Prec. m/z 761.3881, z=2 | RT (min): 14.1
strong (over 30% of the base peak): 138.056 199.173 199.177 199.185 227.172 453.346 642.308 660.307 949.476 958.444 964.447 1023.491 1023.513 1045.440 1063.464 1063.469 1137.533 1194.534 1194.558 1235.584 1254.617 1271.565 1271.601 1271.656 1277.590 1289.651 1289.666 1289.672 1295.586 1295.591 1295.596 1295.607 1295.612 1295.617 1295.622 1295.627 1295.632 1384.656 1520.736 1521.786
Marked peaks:
1023.491 → y(10)
1137.533 → y(11) +N
1295.591 → y(13) +SA
227.172 → b(2) +II
1289.651 → b(13)
949.476 → y(9)-17
1277.590 → y(13)-18
642.308 → b(7)-17
1271.601 → b(13)-18
1384.656 → b(14)-18
199.177 → a(2)
1521.786 → precursor
Best hit: IISANGCKVDNSSLT 90%
Modified residues: none
Chemical formula: C62H108N18O24S
Calculated monoisotopic mass: 1520.7505 Da
Intensity explained: 35%
Bonds covered: 4 of 14
Protein match: Sodium/potassium-transporting ATPase subunit alpha-1 (ATP1A1, P05023)
Precursor neutral mass: 1520.762 Da

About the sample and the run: The sample material stems from Homo sapiens. Recorded for this sample: run type: fraction series; strain: IHW09075; material: HLA-homozygous B lymphoblastoid cells; medium: RPMI with 15% fetal bovine serum and sodium pyruvate; extract: HLA-DQ-bound peptides (SPVL3 antibody affinity eluate); fraction: RP-HPLC fraction 18. Data were acquired on peptides that had not been treated with a protease. Run on TripleTOF 5600.